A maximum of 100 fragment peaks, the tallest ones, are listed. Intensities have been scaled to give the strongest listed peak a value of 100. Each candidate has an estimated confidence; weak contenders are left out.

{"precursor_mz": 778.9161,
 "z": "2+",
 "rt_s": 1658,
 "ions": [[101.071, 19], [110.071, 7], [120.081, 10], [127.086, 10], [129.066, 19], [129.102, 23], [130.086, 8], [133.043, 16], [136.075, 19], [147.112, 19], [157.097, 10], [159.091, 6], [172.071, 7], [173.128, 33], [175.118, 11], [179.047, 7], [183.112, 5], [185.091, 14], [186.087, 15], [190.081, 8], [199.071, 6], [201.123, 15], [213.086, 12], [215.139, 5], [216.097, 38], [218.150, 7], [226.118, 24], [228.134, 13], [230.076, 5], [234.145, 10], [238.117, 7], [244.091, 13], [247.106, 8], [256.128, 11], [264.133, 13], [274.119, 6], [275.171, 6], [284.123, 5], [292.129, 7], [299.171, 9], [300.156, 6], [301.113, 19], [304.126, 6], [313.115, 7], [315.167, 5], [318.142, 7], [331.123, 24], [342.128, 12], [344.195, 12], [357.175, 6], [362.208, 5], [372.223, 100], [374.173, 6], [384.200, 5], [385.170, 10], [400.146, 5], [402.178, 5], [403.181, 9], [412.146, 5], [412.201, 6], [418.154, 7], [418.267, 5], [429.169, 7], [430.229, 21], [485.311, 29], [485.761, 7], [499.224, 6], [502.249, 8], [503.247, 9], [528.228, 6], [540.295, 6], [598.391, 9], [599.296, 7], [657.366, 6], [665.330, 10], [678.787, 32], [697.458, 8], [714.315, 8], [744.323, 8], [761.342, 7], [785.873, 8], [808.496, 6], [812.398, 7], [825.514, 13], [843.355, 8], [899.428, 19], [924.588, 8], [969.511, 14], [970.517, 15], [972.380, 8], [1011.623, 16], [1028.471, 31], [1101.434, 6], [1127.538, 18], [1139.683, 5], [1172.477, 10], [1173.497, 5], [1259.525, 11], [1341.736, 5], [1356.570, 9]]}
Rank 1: TNDSQSVQVILPQK
Confidence in the match: confident
Mods: none
Chemical formula: C66H113N19O24
Monoisotopic mass: 1555.8206 Da
Mass error: -1.9 ppm
Precursor neutral mass: 1555.818 Da
Specificity: one end was not made by the enzyme
Order not shown by the fragments: T1-N2
Peak assignments: y3 (372.223); b2 (216.097); y4 (485.311); b3 (331.123); y1-H2O (129.102); y1 (147.112); imm Q (101.071); y9 (1011.623); y7 (825.514); y5 (598.391); b8-NH3 (843.355); y1-NH3 (130.086); y8 (924.588); y6 (697.458); b3-H2O (313.115); b4 (418.154); y2 (275.171); y7-NH3 (808.496); b2-NH3 (199.071); y12 (1341.736); internal QSV (315.167); y10 (1139.683); b4-H2O (400.146)

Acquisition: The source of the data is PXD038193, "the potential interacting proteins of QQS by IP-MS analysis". Source organism: Arabidopsis thaliana. Experimental condition: material: anthers; time: flower stage 12-15; genotype: QQS overexpression (35S:QQS-Flag); extract: anti-FLAG immunoprecipitation. Protease: trypsin. Recorded with HCD fragmentation (instrument: LTQ).